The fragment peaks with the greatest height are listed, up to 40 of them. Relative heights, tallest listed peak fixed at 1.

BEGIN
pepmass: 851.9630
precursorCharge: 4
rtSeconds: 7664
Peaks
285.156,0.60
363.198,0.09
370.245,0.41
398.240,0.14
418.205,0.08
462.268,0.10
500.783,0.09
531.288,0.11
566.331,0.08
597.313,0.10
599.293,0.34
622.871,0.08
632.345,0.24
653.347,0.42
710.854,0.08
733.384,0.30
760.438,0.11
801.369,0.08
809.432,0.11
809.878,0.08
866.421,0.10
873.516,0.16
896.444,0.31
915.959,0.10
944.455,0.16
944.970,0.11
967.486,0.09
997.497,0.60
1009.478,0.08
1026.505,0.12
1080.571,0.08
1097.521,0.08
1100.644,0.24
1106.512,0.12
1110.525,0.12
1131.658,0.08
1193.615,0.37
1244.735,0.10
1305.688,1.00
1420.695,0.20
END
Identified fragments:
y8+: 1009.478
y9+ +T: 1110.525
y12+ +PNV: 1420.695
y12++: 710.854
b12+: 1131.658
b12++: 566.331
b13+ +L: 1244.735
b13++: 622.871
y17-NH3++: 967.486
b11-H2O++: 500.783
Likeliest peptide: IPVIGGHSGVTILPLLSQTTPNVTFTQDELEK (60%)

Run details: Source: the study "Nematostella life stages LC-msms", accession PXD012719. Sample from Nematostella vectensis. The sample was digested using trypsin. Spectra were recorded on Q Exactive using HCD fragmentation.